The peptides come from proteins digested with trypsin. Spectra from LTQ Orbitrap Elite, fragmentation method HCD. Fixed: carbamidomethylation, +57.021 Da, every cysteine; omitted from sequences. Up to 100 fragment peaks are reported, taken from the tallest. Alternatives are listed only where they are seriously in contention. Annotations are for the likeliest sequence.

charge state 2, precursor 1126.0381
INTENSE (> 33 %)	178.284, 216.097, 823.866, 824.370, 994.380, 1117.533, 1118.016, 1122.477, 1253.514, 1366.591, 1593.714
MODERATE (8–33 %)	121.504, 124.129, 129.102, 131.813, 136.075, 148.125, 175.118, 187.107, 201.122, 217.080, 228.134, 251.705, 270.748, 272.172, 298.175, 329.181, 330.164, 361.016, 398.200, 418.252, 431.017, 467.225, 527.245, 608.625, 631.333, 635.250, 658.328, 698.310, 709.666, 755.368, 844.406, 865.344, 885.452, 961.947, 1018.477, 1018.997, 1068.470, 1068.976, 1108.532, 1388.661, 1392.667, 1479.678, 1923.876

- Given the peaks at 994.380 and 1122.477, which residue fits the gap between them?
  The peaks are 128.097 apart, matching lysine (K) with residue mass 128.095.

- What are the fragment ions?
  y1: 175.118
y5: 635.250
y7: 865.344
y8: 994.380
y9: 1122.477
y10: 1253.514
y11: 1366.591
y12: 1479.678
y13: 1593.714
y16²⁺: 961.947
y17²⁺: 1018.477
b2: 216.097
b3: 329.181
b6: 658.328
b8: 885.452
b4-H2O: 398.200
b5-H2O: 527.245
b7-NH3: 755.368
p-NH3²⁺: 1117.533
internal IS: 201.122
internal SE: 217.080
internal LN: 228.134
internal ISE: 330.164

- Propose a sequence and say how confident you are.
  SQISELNLLMKETECNGER, 99%